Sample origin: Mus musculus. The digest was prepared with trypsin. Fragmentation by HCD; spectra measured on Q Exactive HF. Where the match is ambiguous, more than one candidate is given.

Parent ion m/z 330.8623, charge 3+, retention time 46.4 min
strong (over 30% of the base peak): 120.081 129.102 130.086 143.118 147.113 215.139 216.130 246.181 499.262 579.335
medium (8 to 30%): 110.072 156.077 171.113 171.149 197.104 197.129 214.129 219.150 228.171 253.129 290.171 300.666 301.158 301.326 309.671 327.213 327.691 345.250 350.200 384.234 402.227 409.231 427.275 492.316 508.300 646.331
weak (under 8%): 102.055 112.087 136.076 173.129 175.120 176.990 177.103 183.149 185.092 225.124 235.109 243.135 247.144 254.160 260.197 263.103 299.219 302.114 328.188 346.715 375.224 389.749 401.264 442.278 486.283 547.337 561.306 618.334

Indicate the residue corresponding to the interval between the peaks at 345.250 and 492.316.
Difference 147.066, in line with phenylalanine (F) (residue mass 147.068).

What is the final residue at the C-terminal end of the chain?
Lysine, i.e. K.

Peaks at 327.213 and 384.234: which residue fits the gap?
With a residue mass of 57.021, glycine (G) matches the gap of 57.021.

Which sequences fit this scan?
GRIGDFVVK, probability 99%

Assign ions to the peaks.
imm F (120.081), b5 (499.262), y1 (147.113), internal IG-CO (143.118), y2 (246.181), y1-H2O (129.102), y1-NH3 (130.086), y3 (345.250), b2-NH3 (197.104), b6 (646.331), b2 (214.129), b4 (384.234), internal IG (171.113), y4 (492.316), b3 (327.213), y2-H2O (228.171), internal FV-CO (219.150), imm R-NH3 (112.087), a3 (299.219), internal FV (247.144), internal DF-CO (235.109), y3^2 (173.129), a6 (618.334), internal DF (263.103)

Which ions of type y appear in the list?
y1, y2, y3 and y4.